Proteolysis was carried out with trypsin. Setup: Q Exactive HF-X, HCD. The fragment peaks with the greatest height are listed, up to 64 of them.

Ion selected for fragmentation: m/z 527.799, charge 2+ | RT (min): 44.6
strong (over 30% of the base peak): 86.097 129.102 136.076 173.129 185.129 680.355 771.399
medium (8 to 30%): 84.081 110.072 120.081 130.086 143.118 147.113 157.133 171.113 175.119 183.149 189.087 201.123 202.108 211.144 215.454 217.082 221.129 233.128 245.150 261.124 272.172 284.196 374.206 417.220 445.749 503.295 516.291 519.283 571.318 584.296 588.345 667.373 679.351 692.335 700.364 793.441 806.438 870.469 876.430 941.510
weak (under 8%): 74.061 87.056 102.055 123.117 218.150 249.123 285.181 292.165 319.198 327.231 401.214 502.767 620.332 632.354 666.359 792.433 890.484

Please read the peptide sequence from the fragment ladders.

In neutral form, the 2+ precursor at m/z 527.799 has a mass of 1053.583 Da.

y ions, from the C-terminus, starting at water plus a proton (19.018):
y1 175.119: +156.101 = R
y2 272.172: +97.053 = P
y3 401.214: +129.042 = E
y5 571.318: +170.104 = possibly A + V, or G + L/I (order not shown)
y6 700.364: +129.046 = E
y7 771.399: +71.035 = A
y8 870.469: +99.070 = V
y9 941.510: +71.041 = A
Going from the last y ion to the whole peptide (MH+): 113.08 = L/I

Reading from the N-terminal end, the b series starts at a proton (1.007):
b2 185.129: +184.122 = possibly A + L/I (order not shown)
b3 284.196: +99.067 = V

What the steps support is LAVAE<gap 170.104>EPR; they leave the rest open. Read L as L or I.

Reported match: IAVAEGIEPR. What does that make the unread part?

170.104 Da is GI, whose residues add up to 170.106.
Peptide mass: 1053.582 Da (calculated).

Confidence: 0.99
What each peak is: Imm-L/I = 86.097, b2 = 185.129, y7 = 771.399, y2 = 272.172, a2 = 157.133, y1 = 175.119, y5 = 571.318, y8 = 870.469, y6 = 700.364, b3 = 284.196, precursor-NH3²⁺ = 519.283, y9 = 941.510, Imm-E = 102.055, y3 = 401.214
Likely co-fragmented peptide: YPIYVGANR, charge 2, m/z 526.78; its peaks: b2 = 261.124, b3 = 374.206, y4 = 417.220, y5 = 516.291, y6 = 679.351, y7 = 792.433